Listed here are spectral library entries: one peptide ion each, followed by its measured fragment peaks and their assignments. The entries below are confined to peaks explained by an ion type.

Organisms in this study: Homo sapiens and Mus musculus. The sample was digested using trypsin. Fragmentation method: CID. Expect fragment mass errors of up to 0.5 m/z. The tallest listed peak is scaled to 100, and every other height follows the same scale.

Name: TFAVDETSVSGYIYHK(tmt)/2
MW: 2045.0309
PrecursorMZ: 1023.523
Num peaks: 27
376.39 11 y1
513.42 14 y2
534.10 6 b5
676.32 28 y3
677.46 6 y3+i
692.30 9 y10^2
756.91 19 y11^2
789.49 37 y4
814.54 11 y12^2
833.42 8 b8-H2O
863.89 18 y13^2
899.49 14 y14^2
952.82 6 y5
973.09 9 y15^2
1009.65 26 y6
1014.50 16 precursor-H2O^2
1096.62 100 y7
1097.78 7 y7+i
1195.73 14 y8
1282.88 25 y9
1283.81 5 y9+i
1352.61 8 b13-H2O
1383.69 14 y10
1512.91 6 y11
1533.73 11 b14
1627.98 19 y12
1670.97 6 b15
Certainty: 0.99

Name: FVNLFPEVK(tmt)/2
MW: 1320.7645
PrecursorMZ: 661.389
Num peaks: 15
361.18 3 b3
376.25 5 y1
446.32 6 a4
474.18 8 b4
538.49 4 y7^2
593.34 12 a5
604.27 16 b5-NH3 or y3
621.33 58 b5
622.15 5 b5+i
652.56 5 precursor-H2O^2
701.44 100 y4
702.41 8 y4+i
718.28 2 b6
848.50 16 y5
929.51 2 b8-NH3
Certainty: 0.99

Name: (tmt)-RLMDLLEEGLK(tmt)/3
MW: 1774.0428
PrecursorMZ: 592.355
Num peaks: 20
315.77 6 b3^2
373.20 100 b4^2
376.21 61 y1
429.64 11 b5^2
486.24 36 b6^2
489.27 14 y2
546.29 52 y3
547.23 5 y3+i
551.01 69 b7^2
586.54 28 precursor-H2O^3
615.25 62 b8^2
643.81 23 b9^2
675.40 30 y4
676.51 3 y4+i
700.51 19 b10^2
804.45 24 y5
805.54 4 y5+i
971.56 13 b6
1030.68 30 y7
1100.61 4 b7
Certainty: 0.99